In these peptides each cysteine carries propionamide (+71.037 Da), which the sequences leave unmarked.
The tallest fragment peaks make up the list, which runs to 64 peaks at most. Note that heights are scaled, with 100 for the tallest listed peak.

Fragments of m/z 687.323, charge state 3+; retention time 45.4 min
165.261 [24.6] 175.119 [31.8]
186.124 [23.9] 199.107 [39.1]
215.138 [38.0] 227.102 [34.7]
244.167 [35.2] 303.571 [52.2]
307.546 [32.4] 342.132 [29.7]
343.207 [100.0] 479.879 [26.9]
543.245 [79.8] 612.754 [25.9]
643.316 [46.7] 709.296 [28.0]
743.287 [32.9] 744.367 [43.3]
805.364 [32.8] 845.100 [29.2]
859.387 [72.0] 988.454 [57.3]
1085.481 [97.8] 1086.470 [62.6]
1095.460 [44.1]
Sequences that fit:
1) VSGISM(ox)DVAVPEDTGQDPAR (good, 90%)
Calculated mass: 2058.9528 Da | Matched intensity: 52% | Organism: Bos taurus | Precursor neutral mass: 2058.947 Da | Order not fixed by the main ion series: V1-V8, A9-V10, P11-E12, G15-D17, P18-A19
Matched peaks:
165.261 [24.6](?) 175.119 [31.8](y1)
186.124 [23.9](?) 199.107 [39.1](internal PE-28)
215.138 [38.0](?) 227.102 [34.7](internal PE)
244.167 [35.2](?) 303.571 [52.2](?)
307.546 [32.4](?) 342.132 [29.7](?)
343.207 [100.0](y3) 479.879 [26.9](?)
543.245 [79.8](y10(2+)) 612.754 [25.9](?)
643.316 [46.7](y6) 709.296 [28.0](?)
743.287 [32.9](?) 744.367 [43.3](y7)
805.364 [32.8](b8) 845.100 [29.2](?)
859.387 [72.0](y8) 988.454 [57.3](?)
1085.481 [97.8](y10) 1086.470 [62.6](?)
1095.460 [44.1](?)

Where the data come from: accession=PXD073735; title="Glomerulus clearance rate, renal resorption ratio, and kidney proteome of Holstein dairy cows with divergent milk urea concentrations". Source species: Bos taurus. Conditions of this sample: strain: German Holstein; material: kidney cortex and medulla; medium: total mixed ration, 15% crude protein. Cleaved with trypsin. The instrument was Q Exactive HF.